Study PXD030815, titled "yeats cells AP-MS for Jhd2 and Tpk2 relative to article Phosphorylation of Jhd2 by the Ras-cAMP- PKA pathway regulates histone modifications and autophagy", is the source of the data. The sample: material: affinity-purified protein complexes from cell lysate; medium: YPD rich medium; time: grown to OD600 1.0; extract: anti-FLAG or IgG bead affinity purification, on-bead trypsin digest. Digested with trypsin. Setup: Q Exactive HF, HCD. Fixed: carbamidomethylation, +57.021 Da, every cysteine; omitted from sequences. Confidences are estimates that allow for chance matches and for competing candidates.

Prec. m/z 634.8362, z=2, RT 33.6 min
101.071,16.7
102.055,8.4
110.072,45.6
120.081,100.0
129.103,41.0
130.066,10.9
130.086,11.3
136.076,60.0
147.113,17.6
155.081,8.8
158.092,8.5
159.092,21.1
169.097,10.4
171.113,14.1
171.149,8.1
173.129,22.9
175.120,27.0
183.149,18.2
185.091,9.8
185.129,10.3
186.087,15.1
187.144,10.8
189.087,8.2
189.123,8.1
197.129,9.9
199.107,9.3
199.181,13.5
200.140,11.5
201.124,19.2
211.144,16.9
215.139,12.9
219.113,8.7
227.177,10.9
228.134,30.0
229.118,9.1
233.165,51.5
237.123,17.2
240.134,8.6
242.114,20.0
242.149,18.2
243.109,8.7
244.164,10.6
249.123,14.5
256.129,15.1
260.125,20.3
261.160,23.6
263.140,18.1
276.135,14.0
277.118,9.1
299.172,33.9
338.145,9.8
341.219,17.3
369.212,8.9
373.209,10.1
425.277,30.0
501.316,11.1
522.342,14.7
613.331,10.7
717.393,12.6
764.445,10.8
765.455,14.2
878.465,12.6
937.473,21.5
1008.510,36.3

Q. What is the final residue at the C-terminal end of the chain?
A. Arginine [R].

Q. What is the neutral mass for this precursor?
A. 1267.658 Da, found by subtracting 1.00728 from the m/z and multiplying the difference by 2.

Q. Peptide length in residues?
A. Residues: 11.

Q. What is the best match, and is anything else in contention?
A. LFAGYTDNVIR
Reliability: 99%
Other possibilities: none

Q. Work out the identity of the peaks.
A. 120.081 (imm F) | 136.076 (imm Y) | 158.092 (y1-17) | 175.120 (y1) | 233.165 (a2) | 261.160 (b2) | 276.135 (internal FAG) | 501.316 (y4) | 717.393 (y6) | 937.473 (y8) | 1008.510 (y9)

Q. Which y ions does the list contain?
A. y1, y4, y6, y8 and y9.

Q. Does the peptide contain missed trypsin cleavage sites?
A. None.

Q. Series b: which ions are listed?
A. b2.

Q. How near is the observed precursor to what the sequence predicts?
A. Expected m/z 634.8353; deviation +1.4 ppm.